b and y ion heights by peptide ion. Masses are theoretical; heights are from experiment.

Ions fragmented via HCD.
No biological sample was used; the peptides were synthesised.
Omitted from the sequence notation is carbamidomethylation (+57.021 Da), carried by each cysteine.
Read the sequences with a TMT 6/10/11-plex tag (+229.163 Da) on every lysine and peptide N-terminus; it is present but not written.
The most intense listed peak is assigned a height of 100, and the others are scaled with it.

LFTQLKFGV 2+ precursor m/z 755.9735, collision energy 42
    343.25 100% = b1
    490.32 48% = b2
    591.37 36% = b3
    595.39 20% = b6^2
    679.43 29% = y4
    719.43 58% = b4
    792.52 22% = y5
    832.51 31% = b5
    920.58 11% = y6
    1021.62 10% = y7
    1168.69 17% = y8

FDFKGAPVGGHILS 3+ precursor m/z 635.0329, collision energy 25
    110.07 37% = imm H
    219.13 12% = y2
    332.22 12% = y3
    492.27 37% = b2
    562.83 62% = b6^2
    660.89 37% = b8^2
    689.40 12% = b9^2
    706.42 12% = y12^2
    717.91 87% = b10^2
    786.44 100% = b11^2

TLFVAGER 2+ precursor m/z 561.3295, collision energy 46
    175.12 95% = y1
    304.16 6% = y2
    331.22 58% = b1
    361.18 10% = y3
    432.22 16% = y4
    444.30 84% = b2
    531.29 11% = y5
    591.37 100% = b3
    678.36 15% = y6
    690.44 32% = b4
    761.48 9% = b5
    791.44 11% = y7
    818.50 5% = b6

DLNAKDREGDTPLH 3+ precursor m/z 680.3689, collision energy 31
    156.08 100% = y1
    269.16 3% = y2
    345.20 12% = b1
    366.21 6% = y3
    467.26 12% = y4
    558.33 12% = b6^2
    639.31 3% = y6
    786.92 44% = b10^2
    791.41 3% = y12^2
    837.45 6% = b11^2
    847.95 6% = y13^2
    885.97 3% = b12^2
    924.45 3% = y8
    942.52 50% = b13^2

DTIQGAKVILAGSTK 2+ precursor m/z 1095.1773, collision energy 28
    376.28 100% = y1
    621.38 25% = y4
    687.39 25% = b4
    692.41 25% = y5
    805.50 50% = y6
    918.58 25% = y7
    923.08 75% = y14^2
    1172.70 25% = b7
    1271.77 25% = b8
    1384.86 50% = b9
    1497.94 25% = b10

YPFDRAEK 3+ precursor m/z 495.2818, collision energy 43
    366.73 42% = y4^2
    376.28 41% = y1
    393.23 100% = b1
    424.25 4% = y5^2
    454.75 9% = b5^2
    490.29 7% = b2
    497.78 3% = y6^2
    505.32 28% = y2
    546.31 38% = y7^2
    554.78 3% = b7^2
    576.36 33% = y3
    637.35 12% = b3
    732.46 1% = y4
    752.38 18% = b4
    1091.60 3% = y7